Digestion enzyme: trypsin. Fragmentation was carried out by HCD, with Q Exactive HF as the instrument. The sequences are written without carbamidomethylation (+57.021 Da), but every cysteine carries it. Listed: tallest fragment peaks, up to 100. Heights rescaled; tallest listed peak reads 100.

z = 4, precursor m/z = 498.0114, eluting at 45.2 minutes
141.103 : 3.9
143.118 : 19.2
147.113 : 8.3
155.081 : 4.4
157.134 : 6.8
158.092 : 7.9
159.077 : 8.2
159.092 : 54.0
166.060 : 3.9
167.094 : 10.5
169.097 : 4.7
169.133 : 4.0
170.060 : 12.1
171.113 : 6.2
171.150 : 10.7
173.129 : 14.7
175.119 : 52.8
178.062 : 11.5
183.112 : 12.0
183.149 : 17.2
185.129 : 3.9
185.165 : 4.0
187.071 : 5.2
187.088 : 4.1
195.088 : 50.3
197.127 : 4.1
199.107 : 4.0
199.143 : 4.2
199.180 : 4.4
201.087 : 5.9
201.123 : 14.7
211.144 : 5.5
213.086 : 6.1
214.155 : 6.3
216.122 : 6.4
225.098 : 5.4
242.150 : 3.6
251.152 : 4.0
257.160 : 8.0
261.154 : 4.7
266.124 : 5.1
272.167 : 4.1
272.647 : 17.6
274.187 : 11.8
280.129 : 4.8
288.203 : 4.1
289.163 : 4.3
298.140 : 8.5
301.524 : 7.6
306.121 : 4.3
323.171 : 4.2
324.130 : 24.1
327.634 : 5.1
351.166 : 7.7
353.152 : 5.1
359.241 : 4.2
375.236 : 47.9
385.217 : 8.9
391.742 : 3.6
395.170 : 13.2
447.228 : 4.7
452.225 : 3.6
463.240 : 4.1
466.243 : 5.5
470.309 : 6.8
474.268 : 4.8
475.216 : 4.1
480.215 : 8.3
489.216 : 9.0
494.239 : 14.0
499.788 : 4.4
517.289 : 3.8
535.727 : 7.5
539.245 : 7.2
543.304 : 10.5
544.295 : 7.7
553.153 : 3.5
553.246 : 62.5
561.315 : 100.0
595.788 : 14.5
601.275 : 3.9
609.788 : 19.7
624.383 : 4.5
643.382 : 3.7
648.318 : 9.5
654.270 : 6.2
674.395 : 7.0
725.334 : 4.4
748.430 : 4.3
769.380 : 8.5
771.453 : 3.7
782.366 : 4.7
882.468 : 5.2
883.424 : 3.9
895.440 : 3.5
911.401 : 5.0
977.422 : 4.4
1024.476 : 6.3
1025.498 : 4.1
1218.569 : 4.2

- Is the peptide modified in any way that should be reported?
  No modification to report.

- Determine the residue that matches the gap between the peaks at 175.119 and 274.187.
  gap=99.068; residue=valine (V); residue mass=99.068

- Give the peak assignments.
  - 175.119: y1 +R
- 274.187: y2 +V
- 375.236: y3 +T
- 561.315: y4 +W
- 674.395: y5 +I
- 771.453: y6 +P
- 195.088: b2 +GH
- 324.130: b3 +E
- 395.170: b4 +A
- 494.239: b5 +V
- 654.270: b6 +C
- 327.634: b6²⁺
- 977.422: b9 +VSH
- 489.216: b9²⁺
- 553.246: b10²⁺ +Q
- 1218.569: b11 +L
- 609.788: b11²⁺
- 158.092: y1-NH3
- 257.160: y2-NH3
- 543.304: y4-H2O
- 544.295: y4-NH3
- 272.647: y4-NH3²⁺
- 306.121: b3-H2O
- 480.215: b9-H2O²⁺
- 601.275: b11-NH3²⁺
- 167.094: a2
- 466.243: a5
- 143.118: AV-CO internal
- 171.113: AV internal
- 173.129: TV-CO internal
- 183.112: TV-H2O internal
- 183.149: LP-CO internal
- 201.087: EA internal
- 201.123: TV internal
- 211.144: LP internal
- 214.155: QL-CO internal
- 225.098: SH internal
- 242.150: QL internal
- 266.124: HQ internal
- 452.225: VSHQ internal
- 159.092: imm W

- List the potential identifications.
  GHEAVCVSHQLPIWTVR
Match confidence: high, 99%

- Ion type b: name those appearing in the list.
  b2, b3, b4, b5, b6, b9, b10 and b11.

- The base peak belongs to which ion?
  Ion y4 is the peak at m/z 561.315: the last 4 residues (WTVR), charge 1+.

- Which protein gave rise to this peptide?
  Histidine phosphatase family protein (OGH68_20990, A0ABY6II88), residues 134 to 150.

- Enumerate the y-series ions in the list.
  y1, y2, y3, y4, y5 and y6.